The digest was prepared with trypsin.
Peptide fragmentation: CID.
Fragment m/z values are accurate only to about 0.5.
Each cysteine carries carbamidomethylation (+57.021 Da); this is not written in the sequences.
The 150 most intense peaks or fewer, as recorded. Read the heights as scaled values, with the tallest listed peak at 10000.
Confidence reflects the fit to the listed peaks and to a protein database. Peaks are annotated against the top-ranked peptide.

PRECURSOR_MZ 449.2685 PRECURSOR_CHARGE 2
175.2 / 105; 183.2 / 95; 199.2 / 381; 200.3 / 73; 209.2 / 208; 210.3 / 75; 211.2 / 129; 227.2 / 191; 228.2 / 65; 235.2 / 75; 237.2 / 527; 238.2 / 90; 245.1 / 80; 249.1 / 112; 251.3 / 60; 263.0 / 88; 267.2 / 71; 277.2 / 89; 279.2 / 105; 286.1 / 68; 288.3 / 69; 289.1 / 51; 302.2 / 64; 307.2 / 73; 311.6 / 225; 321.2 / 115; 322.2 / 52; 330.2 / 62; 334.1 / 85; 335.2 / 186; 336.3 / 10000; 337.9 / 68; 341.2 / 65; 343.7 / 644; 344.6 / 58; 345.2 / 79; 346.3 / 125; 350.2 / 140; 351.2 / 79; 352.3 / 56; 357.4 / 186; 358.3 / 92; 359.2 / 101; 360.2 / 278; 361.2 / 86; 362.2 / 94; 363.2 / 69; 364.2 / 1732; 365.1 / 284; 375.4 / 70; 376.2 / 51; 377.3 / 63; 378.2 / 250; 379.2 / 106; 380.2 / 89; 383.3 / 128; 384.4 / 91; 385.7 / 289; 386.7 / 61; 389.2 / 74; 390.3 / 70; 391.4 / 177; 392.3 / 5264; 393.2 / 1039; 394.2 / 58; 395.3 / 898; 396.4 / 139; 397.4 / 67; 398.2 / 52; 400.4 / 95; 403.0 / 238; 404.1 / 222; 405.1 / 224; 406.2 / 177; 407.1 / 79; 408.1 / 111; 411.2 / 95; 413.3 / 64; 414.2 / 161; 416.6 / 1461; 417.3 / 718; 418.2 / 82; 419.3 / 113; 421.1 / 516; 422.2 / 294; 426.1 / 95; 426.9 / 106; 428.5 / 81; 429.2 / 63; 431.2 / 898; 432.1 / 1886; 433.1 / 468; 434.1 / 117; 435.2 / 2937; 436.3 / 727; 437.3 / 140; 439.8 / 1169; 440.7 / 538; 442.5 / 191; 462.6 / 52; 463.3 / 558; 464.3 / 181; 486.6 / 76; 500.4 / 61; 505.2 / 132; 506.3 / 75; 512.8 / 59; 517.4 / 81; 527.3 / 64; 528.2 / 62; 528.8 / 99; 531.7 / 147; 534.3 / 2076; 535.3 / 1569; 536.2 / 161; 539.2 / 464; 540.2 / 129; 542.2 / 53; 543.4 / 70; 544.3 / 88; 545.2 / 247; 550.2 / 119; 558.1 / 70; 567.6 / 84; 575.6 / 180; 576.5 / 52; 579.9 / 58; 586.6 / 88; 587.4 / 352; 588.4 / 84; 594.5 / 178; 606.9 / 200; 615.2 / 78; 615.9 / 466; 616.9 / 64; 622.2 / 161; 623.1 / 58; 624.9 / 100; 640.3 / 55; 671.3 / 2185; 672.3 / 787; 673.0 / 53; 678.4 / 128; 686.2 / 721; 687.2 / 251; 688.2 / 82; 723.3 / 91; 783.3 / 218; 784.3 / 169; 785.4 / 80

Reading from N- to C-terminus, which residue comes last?
Arginine, R.

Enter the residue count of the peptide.
Its length is 7 residues.

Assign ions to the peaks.
| m/z | ion |
|---|---|
| 435.2 | y3 +PYR |
| 534.3 | y4 +V |
| 671.3 | y5 +H |
| 364.2 | b3 +IIH |
| 463.3 | b4 +V |
| 209.2 | b2-H2O |
| 199.2 | a2 |
| 336.3 | y5^2 or a3 |
| 365.1 | b3 iso1 |
| 436.3 | y3 iso1 |
| 464.3 | b4 iso1 |
| 672.3 | y5 iso1 |

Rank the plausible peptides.
IIHVPYR
Estimated confidence: almost certain

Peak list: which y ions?
y3, y4 and y5.

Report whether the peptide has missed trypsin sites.
There are none.

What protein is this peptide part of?
40S ribosomal protein S7 (CHLRE_12g498900v5, A8JGI9), residues 64 to 70.

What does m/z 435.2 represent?
Assignment for m/z 435.2: y3, i.e. the last 3 residues (PYR), charge 1+.